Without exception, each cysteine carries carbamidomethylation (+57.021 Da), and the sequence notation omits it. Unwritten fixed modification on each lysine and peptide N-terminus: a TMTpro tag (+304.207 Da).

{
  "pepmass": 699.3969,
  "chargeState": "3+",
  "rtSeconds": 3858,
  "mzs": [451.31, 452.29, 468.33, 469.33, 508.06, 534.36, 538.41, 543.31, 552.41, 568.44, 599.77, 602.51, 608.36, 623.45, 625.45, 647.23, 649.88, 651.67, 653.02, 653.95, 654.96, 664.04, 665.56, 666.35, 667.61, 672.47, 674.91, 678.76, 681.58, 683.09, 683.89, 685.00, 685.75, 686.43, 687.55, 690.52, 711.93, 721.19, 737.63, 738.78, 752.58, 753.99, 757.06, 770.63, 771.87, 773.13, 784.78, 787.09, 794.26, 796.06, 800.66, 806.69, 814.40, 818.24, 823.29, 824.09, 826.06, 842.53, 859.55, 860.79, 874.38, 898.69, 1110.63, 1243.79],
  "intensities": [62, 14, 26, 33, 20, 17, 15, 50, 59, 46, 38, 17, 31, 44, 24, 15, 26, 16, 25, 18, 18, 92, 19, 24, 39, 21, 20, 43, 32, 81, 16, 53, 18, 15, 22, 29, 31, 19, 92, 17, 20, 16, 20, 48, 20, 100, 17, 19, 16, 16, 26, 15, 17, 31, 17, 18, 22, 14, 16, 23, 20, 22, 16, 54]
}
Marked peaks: 451.31 (y(1) +K), 552.41 (y(2) +T), 623.45 (y(3) +A), 898.69 (y(5) +QF), 842.53 (b(5)), 508.06 (b(7)^2 +N[+0.9840]G), 543.31 (b(8)^2 +A), 599.77 (b(9)^2 +L), 664.04 (b(10)^2 +Q), 737.63 (b(11)^2 +F), 773.13 (b(12)^2 +A), 752.58 (y(4)-H2O), 534.36 (y(2)-H2O or b(8)-H2O^2), 770.63 (y(4) or y(12)^2), 452.29 (y(1) isotope)
Putative peptide: DHATLN[+0.9840]GALQFATK
Chance of being right: 85%
Other contenders: none in contention
Molecular formula: C81[13C]14H152N20[15N]4O28
Precursor mass error: +6.2 ppm
Share of listed intensity explained: 36%
Bond coverage: 8 of 13
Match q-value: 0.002
Protein match: DDB1- and CUL4-associated factor 16 (DCAF16, Q9NXF7)
Position in protein: 137-150
Organism: Homo sapiens

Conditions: The sample was obtained from Homo sapiens. Sample conditions: strain: Ramos; material: cells. Digestion was done with trypsin. The data were collected using CID fragmentation. Fragment tolerance: 0.5 m/z.